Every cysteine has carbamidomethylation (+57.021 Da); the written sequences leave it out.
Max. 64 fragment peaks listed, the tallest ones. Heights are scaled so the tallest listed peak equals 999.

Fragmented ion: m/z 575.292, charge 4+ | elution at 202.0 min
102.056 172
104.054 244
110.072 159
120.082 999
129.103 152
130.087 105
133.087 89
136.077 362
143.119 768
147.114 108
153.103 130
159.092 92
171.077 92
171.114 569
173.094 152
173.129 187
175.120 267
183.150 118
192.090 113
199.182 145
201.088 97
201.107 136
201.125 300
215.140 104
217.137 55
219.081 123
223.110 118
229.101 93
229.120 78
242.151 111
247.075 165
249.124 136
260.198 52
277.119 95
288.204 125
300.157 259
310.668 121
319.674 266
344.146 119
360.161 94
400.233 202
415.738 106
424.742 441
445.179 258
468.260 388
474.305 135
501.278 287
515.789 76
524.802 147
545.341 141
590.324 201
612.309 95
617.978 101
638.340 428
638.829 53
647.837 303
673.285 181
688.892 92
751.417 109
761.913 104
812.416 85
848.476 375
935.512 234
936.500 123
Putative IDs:
1. GLEFPMTDLDMLSPIHTPQR 0.99
Modifications: none
Molecular formula: C101H160N26O31S2
Calculated monoisotopic mass: 2297.1184 Da
Matched intensity: 74%
Protein match: Target of Myb1 membrane trafficking protein (TOM1, O60784)
Position in protein: 148-167
Species: Homo sapiens
Neutral mass: 2297.139 Da
Order not shown by the fragments: G1-L2, P5-M6, T7-L9, P14-I15, P18-Q19
Fragment assignments:
102.056  imm E
104.054  imm M
110.072  imm H
120.082  imm F
143.119  a2
153.103  b2-H2O
171.114  b2
173.129  internal-LS-CO
175.120  y1
201.107  internal-PM-CO
201.125  internal-LS
219.081  internal-DM-CO
229.101  internal-PM
229.120  internal-DL
247.075  internal-DM
249.124  internal-EF-CO
277.119  internal-EF
300.157  b3
310.668  y5-H2O 2+
319.674  y5 2+
344.146  internal-DLD
360.161  internal-LDM
400.233  y3
415.738  y7-H2O 2+
424.742  y7 2+
445.179  internal-PMTD
468.260  y8 2+
501.278  y4
524.802  y9 2+
590.324  y10 2+
617.978  y16 3+
638.340  y5
638.829  y11-H2O 2+
647.837  y11 2+
812.416  y14 2+
848.476  y7
935.512  y8

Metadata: The analysed material came from Homo sapiens. Sample conditions: method: Q Exactive, LC-MS/MS. The protease here was trypsin. Fragmentation = HCD.